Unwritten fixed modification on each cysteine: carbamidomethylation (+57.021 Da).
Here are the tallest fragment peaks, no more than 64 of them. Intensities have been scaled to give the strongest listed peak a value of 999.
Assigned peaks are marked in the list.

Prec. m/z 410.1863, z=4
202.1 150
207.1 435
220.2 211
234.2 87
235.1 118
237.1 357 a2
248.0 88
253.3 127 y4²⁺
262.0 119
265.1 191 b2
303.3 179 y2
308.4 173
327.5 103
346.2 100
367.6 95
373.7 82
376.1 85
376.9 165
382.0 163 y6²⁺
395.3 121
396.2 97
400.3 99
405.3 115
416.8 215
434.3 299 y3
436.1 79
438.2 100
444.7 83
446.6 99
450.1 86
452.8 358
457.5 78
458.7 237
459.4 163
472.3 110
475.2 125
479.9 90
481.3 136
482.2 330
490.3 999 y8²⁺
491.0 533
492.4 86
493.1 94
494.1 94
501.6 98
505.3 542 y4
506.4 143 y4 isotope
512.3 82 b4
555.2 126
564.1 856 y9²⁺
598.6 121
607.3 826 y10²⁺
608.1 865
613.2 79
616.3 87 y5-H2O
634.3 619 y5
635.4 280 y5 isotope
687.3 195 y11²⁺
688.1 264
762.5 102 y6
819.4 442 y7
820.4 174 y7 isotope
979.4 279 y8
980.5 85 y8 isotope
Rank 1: YTCSFCGKEAMKR
Posterior probability: 99%
Formula: C68H108N20O21S3; Calculated mass: 1636.7160 Da; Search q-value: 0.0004; Protein: Large ribosomal subunit protein eL43 (rpl-37A, Q9U2A8); Protein's organism: Caenorhabditis elegans; Observed mass: 1636.716 Da; Order not shown by the fragments: Y1-T2, K12-R13

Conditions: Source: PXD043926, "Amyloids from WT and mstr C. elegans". Taxon: Caenorhabditis elegans. Sample conditions: strain: N2; genotype: wild type; material: whole worms; time: young adult; extract: amyloid enrichment (water-recovered, NaCl-precipitated insoluble fraction). The enzyme used for digestion was trypsin. The instrument was Orbitrap Fusion Lumos, and the fragmentation method was HCD. Expect fragment mass errors of up to 0.5 m/z.